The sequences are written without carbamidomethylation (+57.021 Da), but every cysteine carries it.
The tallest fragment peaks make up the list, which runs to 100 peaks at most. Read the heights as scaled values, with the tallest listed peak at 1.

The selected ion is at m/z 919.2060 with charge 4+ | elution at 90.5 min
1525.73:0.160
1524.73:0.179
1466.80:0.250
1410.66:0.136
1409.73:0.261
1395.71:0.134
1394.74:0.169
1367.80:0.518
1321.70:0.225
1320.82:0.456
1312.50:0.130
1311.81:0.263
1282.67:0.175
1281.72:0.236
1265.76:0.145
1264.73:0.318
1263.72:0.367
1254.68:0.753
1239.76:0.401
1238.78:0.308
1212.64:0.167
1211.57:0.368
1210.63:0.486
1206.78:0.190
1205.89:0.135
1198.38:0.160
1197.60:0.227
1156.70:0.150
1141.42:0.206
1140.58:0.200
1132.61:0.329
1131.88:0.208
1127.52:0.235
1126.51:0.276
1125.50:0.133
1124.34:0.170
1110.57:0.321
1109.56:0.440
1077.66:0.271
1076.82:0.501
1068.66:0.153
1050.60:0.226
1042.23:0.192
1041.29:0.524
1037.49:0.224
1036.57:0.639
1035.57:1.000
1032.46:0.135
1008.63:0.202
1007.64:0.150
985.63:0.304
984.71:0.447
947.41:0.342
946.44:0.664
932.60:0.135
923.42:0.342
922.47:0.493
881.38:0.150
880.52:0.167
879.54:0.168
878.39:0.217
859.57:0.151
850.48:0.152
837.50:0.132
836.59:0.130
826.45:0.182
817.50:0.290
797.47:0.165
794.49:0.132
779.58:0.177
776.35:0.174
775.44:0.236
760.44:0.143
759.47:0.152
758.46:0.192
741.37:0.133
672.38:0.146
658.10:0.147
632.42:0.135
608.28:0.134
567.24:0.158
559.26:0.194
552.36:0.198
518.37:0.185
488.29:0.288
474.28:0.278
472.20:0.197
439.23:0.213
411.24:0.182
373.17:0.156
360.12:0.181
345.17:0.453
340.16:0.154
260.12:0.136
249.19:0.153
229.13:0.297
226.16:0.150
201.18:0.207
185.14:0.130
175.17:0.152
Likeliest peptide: no peptide assigned
Measured neutral mass: 3672.795 Da

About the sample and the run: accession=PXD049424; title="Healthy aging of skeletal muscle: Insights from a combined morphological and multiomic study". Taxon: Homo sapiens. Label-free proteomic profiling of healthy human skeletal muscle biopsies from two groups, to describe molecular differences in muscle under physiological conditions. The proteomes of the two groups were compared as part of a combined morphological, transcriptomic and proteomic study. Conditions of this sample: material: skeletal muscle biopsy; clinical group: healthy (no neuromuscular disorder); extract: whole tissue protein lysate, tryptic digest. Proteins were proteolysed with trypsin. Instrument used: Orbitrap Fusion Lumos. Fragmentation used: HCD. Expect fragment mass errors of up to 0.5 m/z.